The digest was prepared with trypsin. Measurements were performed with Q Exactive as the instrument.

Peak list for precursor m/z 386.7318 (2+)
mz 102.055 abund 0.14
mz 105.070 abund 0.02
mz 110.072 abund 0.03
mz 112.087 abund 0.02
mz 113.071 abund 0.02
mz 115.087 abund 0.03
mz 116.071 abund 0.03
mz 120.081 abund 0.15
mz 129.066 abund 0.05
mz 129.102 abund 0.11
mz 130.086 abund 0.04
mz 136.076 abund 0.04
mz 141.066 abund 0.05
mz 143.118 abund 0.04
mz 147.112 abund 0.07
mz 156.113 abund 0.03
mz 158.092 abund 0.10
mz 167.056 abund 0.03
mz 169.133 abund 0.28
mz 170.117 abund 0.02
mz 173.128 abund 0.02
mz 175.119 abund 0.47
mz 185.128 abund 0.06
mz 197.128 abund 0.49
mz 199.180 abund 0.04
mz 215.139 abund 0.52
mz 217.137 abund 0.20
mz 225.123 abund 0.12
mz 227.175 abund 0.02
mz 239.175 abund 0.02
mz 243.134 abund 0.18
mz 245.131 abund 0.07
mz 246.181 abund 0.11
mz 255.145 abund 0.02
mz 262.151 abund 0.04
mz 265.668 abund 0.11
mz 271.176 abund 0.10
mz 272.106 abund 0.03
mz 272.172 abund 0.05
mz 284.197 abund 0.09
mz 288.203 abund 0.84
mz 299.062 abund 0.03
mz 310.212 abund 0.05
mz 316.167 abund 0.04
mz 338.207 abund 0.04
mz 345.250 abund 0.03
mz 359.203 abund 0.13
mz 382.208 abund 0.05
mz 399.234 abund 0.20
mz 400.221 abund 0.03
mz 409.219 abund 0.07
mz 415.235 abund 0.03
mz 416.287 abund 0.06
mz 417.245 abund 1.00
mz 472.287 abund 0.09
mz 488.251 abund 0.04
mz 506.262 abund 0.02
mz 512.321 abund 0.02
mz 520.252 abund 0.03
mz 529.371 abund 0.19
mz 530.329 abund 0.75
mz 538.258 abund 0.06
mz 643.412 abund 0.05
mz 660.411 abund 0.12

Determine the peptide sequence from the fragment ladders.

The 2+ precursor ion, m/z 386.7318, has neutral mass 771.449 Da.

In the y series, reading runs from the C-terminus and begins at water plus a proton (19.018):
y1 147.112: +128.094 = K
y2 246.181: +99.069 = V
y4 417.245: +171.064 = a gap (could be G + N, in either order)
y5 530.329: +113.084 = L/I
y6 643.412: +113.083 = L/I
Last y ion to MH+: 129.04 = E

Combined: ELL[171.064 Da]VK. These steps give only the mass of each gap. L is written for L/I.

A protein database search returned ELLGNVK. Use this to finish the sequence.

171.064: GN, 171.064 by calculation
Whole peptide: calculated 771.449 Da, measured 771.449.

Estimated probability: 95%
Peak annotations: 417.245 (y4), 530.329 (y5), 215.139 (a2), 399.234 (y4-H2O), 243.134 (b2), 102.055 (a1), 225.123 (b2-H2O), 265.668 (y5^2+), 246.181 (y2), 129.102 (y1-H2O), 284.197 (internal-LLG), 147.112 (y1), 643.412 (y6), 338.207 (b3-H2O), 130.086 (y1-NH3), 400.221 (y4-NH3)
Likely interfering peptide: LMLAVVK [z=2] - 245.131 (b2), 345.250 (y3), 416.287 (y4), 529.371 (y5), 660.411 (y6)